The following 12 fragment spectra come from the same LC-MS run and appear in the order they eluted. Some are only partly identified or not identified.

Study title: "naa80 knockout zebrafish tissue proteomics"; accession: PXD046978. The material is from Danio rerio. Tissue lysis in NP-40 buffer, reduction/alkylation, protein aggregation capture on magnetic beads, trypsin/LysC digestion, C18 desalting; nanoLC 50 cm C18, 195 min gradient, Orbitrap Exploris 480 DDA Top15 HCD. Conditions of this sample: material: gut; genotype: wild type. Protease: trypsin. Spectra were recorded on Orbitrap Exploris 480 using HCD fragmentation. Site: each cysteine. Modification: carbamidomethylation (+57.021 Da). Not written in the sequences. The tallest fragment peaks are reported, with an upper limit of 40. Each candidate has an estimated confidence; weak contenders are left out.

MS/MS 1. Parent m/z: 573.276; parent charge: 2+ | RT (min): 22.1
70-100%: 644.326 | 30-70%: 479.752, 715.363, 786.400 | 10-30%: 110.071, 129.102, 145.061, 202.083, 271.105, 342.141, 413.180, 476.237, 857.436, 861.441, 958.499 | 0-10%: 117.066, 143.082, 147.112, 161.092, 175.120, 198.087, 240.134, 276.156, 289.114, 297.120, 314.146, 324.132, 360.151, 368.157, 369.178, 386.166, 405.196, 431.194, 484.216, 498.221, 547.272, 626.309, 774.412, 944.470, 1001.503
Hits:
1. SGGSAAAPAAEEK (confidence 99%)
Fragment matches: 117.066: a2, 129.102: y1-H2O, 143.082: internal AA, 145.061: b2, 147.112: y1, 202.083: b3, 240.134: internal AAP, 271.105: b4-H2O, 276.156: y2, 289.114: b4, 342.141: b5-H2O, 360.151: b5, 369.178: internal PAAE, 405.196: y3, 413.180: b6-H2O, 431.194: b6, 476.237: y4, 484.216: b7-H2O, 498.221: internal PAAEE, 547.272: y5, 626.309: y6-H2O, 644.326: y6, 715.363: y7, 786.400: y8, 857.436: y9, 944.470: y10

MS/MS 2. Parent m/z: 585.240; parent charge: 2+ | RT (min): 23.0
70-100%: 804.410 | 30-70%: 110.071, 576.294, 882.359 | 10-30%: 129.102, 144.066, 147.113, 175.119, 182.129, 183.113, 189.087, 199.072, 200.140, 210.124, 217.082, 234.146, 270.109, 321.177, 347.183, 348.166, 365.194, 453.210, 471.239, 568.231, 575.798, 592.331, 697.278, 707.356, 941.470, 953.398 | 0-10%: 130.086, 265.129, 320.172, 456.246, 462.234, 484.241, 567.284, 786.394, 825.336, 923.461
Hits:
1. DTAGQEDYDR (confidence 99%)
Fragment matches: 175.119: y1, 189.087: a2, 199.072: b2-H2O, 217.082: b2, 270.109: b3-H2O, 453.210: y3, 568.231: y4, 697.278: y5, 825.336: y6, 882.359: y7, 953.398: y8

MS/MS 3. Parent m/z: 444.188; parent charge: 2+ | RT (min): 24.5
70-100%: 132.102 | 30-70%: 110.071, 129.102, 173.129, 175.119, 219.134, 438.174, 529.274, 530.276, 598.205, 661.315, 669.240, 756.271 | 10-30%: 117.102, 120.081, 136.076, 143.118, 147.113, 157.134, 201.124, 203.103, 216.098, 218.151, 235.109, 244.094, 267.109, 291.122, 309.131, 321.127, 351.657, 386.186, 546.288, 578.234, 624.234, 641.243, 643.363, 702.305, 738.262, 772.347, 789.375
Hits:
1. GNHECASI (confidence 99%)
Fragment matches: 110.071: immonium H, 132.102: y1, 201.124: y2-H2O, 219.134: y2, 291.122: b3-H2O, 309.131: b3, 438.174: b4, 598.205: b5, 641.243: a6, 669.240: b6, 738.262: b7-H2O, 756.271: b7

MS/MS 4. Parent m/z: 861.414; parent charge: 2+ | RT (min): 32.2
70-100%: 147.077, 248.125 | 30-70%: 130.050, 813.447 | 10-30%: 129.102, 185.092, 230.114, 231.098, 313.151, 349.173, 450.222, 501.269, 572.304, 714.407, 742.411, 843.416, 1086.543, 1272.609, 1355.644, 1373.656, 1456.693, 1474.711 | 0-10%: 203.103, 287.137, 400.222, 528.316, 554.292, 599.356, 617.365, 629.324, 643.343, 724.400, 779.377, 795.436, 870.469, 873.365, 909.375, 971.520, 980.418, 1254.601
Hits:
1. VDKGTAGLAGTDGETTTQ (confidence 99%)
Fragment matches: 130.050: y1-NH3, 147.077: y1, 185.092: internal TT-H2O, 203.103: internal TT, 230.114: y2-H2O, 231.098: y2-NH3, 248.125: y2, 287.137: internal GTAG, 349.173: y3, 400.222: b4, 450.222: y4, 501.269: b5, 554.292: b6-H2O, 572.304: b6, 629.324: b7, 724.400: b8-H2O, 742.411: b8, 779.377: b17-H2O 2+, 795.436: b9-H2O, 813.447: b9, 870.469: b10, 909.375: y9, 971.520: b11, 980.418: y10, 1086.543: b12, 1254.601: b14-H2O, 1272.609: b14, 1355.644: b15-H2O, 1373.656: b15, 1456.693: b16-H2O, 1474.711: b16

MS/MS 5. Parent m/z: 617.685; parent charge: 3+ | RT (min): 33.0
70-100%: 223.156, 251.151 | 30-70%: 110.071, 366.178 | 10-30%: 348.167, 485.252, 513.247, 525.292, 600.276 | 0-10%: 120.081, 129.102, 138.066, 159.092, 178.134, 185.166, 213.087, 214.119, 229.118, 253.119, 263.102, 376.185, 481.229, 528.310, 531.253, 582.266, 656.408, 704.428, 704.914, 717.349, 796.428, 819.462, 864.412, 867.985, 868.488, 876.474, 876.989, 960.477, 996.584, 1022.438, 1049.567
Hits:
1. VNTEGQLIKPDKPNGIK (confidence 90%)
Fragment matches: 129.102: y1-H2O, 214.119: b2, 528.310: y5, 656.408: y6, 704.428: y13 2+, 796.428: b15 2+, 819.462: y15 2+, 867.985: y16-NH3 2+, 868.488: y8, 876.474: y16 2+, 996.584: y9

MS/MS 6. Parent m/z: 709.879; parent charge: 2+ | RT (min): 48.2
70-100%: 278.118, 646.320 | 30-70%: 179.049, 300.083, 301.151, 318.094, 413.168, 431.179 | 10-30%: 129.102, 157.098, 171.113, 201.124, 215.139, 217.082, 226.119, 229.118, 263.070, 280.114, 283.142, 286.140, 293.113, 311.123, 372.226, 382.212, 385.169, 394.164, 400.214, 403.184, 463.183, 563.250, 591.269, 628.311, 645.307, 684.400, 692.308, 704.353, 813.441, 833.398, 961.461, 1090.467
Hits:
1. KAGGGTIVENTTTGI (confidence 60%)
2. something unlisted (confidence 40%)
Fragment matches: 171.113: y2-H2O, 684.400: b8, 813.441: b9

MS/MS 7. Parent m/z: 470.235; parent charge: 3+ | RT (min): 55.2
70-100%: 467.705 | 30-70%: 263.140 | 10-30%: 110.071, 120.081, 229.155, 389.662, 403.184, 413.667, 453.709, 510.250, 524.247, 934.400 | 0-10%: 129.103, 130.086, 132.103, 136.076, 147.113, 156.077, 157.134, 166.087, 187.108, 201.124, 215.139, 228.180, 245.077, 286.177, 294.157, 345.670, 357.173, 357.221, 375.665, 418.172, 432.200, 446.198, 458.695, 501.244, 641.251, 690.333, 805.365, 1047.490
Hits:
1. VGHSTAHDEIVPF (confidence 99%)
Fragment matches: 110.071: immonium H, 120.081: immonium F, 129.103: a2, 166.087: y1, 245.077: internal DE, 263.140: y2, 294.157: b3, 345.670: b7 2+, 403.184: b8 2+, 458.695: b9-H2O 2+, 467.705: b9 2+, 524.247: b10 2+, 690.333: b7, 805.365: b8, 934.400: b9, 1047.490: b10

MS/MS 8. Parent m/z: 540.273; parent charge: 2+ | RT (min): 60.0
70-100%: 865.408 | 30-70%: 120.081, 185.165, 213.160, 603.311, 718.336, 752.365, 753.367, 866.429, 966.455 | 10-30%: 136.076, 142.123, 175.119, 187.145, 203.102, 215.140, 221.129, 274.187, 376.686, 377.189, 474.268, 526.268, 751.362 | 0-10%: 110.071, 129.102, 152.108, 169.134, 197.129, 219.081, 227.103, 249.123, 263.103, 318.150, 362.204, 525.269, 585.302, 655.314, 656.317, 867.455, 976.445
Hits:
1. LTFDEAEVR (confidence 99%)
Fragment matches: 120.081: immonium F, 175.119: y1, 187.145: a2, 197.129: b2-H2O, 215.140: b2, 221.129: internal TF-CO, 249.123: internal TF, 263.103: internal FD, 274.187: y2, 474.268: y4, 585.302: y5-H2O, 603.311: y5, 718.336: y6, 865.408: y7, 966.455: y8

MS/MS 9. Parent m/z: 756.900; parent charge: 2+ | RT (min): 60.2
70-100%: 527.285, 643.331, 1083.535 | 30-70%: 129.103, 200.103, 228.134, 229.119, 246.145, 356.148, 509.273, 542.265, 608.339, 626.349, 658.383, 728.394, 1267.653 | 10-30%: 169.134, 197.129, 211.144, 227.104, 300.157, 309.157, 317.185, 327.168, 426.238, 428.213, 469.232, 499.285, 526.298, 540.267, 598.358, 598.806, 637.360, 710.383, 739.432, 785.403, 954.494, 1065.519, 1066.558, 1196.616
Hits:
1. NSKPVTTPEEIAQV (confidence 90%)
Fragment matches: 169.134: internal PV-CO, 197.129: internal PV, 200.103: internal AQ, 227.104: internal PE, 228.134: y2-H2O, 229.119: y2-NH3, 246.145: y2, 300.157: y3-NH3, 317.185: y3, 356.148: internal PEE, 469.232: b9-NH3 2+, 509.273: b5-NH3, 526.298: b5, 540.267: internal PEEIA, 542.265: b10 2+, 598.806: b11 2+, 710.383: b7-H2O, 728.394: b7, 785.403: y7, 954.494: b9, 1065.519: b10-H2O, 1083.535: b10, 1196.616: b11, 1267.653: b12

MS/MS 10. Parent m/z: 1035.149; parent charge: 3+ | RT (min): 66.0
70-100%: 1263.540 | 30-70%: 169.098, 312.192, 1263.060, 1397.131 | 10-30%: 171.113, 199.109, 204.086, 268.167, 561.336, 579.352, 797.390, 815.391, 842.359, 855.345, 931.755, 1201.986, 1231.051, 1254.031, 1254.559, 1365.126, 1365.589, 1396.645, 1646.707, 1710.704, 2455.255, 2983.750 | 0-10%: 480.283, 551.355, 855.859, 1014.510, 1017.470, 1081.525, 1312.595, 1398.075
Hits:
1. TPIPAVPGSTNTGTVPTPDKDSDSM[Oxidation]ETEDK (confidence 60%)
2. something unlisted (confidence 40%)
Fragment matches: 171.113: a2, 199.109: b2, 268.167: internal PAV, 312.192: b3, 480.283: b5, 551.355: a6, 561.336: b6-H2O, 579.352: b6, 855.345: y7, 855.859: y15 2+, 1231.051: y24-CH4SO 2+, 1254.031: y24-H2O 2+, 1263.060: y24 2+, 1312.595: y25 2+, 1396.645: y27 2+, 1646.707: y15-CH4SO, 1710.704: y15

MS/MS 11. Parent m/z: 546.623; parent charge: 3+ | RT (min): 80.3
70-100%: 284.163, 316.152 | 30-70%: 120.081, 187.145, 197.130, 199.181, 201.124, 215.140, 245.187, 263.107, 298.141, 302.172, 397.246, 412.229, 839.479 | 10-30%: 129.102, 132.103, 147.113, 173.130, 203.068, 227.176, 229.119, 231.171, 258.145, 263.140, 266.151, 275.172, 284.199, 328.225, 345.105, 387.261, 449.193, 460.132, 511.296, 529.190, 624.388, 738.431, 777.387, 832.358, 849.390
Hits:
1. ILDDGGDLTNLVHQK (confidence 99%)
Fragment matches: 129.102: y1-H2O, 147.113: y1, 199.181: a2, 227.176: b2, 258.145: y2-NH3, 275.172: y2, 345.105: internal DDGG, 412.229: y3, 511.296: y4, 624.388: y5, 738.431: y6, 839.479: y7

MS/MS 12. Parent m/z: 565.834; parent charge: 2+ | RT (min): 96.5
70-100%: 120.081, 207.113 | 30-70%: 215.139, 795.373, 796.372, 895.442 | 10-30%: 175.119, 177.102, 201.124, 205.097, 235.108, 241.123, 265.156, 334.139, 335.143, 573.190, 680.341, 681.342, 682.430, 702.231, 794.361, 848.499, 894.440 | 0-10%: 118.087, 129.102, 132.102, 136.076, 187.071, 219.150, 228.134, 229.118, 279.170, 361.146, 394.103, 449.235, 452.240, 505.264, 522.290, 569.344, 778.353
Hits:
1. KQVVNIPSFV (confidence 80%)
2. something unlisted (confidence 20%)
Fragment matches: 118.087: y1, 120.081: immonium F, 265.156: y2, 569.344: b5, 682.430: b6, 848.499: b8-H2O